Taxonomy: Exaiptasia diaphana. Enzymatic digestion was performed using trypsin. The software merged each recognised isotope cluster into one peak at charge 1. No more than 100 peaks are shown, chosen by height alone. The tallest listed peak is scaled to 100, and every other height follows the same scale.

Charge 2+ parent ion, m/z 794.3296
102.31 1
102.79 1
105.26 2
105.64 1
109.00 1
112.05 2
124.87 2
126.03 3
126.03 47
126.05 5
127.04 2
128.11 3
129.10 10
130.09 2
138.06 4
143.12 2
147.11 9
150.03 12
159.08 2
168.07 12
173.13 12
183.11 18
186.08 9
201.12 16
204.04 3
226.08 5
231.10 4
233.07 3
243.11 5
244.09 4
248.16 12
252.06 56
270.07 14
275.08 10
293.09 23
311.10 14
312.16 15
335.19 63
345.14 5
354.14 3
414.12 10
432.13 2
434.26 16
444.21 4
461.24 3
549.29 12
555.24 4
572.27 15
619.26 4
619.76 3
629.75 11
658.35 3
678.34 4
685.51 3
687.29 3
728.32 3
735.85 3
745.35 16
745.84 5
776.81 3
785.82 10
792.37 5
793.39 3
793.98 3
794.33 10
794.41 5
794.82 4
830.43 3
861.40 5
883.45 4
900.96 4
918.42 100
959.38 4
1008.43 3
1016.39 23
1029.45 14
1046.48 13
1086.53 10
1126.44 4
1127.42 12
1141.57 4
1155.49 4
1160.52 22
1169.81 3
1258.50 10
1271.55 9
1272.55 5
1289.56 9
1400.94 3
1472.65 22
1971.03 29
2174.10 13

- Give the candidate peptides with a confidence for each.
  VTENQGS(ph)NEDVSTK [confident]

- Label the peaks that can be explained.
  y9-H3PO4 = 918.42; y3 = 335.19; y9 = 1016.39; y11-H3PO4 = 1160.52; b2-H2O = 183.11; y4 = 434.26; b2 = 201.12; prec-H3PO4++ = 745.35; b3-H2O = 312.16; b5 = 572.27; y10-H3PO4 = 1046.48; a2 = 173.13; y10-NH3 = 1127.42; y2 = 248.16; y5 = 549.29; y11++ = 629.75; y11 = 1258.50; y1-H2O = 129.10; prec-NH3++ = 785.82; prec++ = 794.33; y12-H3PO4 = 1289.56; y1 = 147.11; int. EN-H2O = 226.08; int. NQ = 243.11; int. TEN = 345.14; y8-H3PO4 = 861.40; y7 = 792.37; y6 = 678.34; b4 = 444.21; y10-H2O = 1126.44; b11-H3PO4 = 1155.49; b5-NH3 = 555.24; y8 = 959.38; int. EN = 244.09; int. TE = 231.10; y1-NH3 = 130.09

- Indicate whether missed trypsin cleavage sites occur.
  There are none.

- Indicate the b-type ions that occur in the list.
  b2, b4 and b5.

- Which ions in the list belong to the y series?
  y1, y2, y3, y4, y5, y6, y7, y8, y9 and y11.

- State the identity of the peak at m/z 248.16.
  Peak at m/z 248.16, assigned y2: the last 2 residues (TK), charge 1+.